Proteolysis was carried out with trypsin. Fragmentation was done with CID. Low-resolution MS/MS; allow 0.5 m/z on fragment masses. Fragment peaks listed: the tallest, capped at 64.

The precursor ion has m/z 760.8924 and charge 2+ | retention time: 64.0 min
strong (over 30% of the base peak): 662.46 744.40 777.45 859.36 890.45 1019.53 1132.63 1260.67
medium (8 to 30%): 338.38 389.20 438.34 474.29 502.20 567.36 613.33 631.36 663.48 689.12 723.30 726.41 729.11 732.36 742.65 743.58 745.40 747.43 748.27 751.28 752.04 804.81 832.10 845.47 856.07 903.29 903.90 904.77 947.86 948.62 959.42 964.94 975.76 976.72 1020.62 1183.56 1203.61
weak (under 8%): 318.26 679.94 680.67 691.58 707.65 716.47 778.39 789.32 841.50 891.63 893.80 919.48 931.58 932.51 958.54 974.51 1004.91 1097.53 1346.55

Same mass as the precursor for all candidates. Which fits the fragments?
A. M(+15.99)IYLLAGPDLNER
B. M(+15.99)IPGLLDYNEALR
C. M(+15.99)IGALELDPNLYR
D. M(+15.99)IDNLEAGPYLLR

Answer C: M(+15.99)IGALELDPNLYR. Count the b and y ions that match: 5 for A, 3 for B, 16 for C and 4 for D.

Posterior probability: 99%
Fragment assignments: y5 = 662.46 | y6 = 777.45 | y7 = 890.45 | y8 = 1019.53 | y9 = 1132.63 | y10 = 1203.61 | y11 = 1260.67 | b3 = 318.26 | b4 = 389.20 | b5 = 502.20 | b6 = 631.36 | b7 = 744.40 | b8 = 859.36 | b11 = 1183.56 | b12 = 1346.55 | b6-18 = 613.33 | b7-18 = 726.41 | b8-18 = 841.50 | a5 = 474.29 | a7 = 716.47 | parent-18^2+ = 752.04 | y5 M+1 = 663.48 | b7 M+1 = 745.40 | y6 M+1 = 778.39 | y7 M+1 = 891.63 | y8 M+1 = 1020.62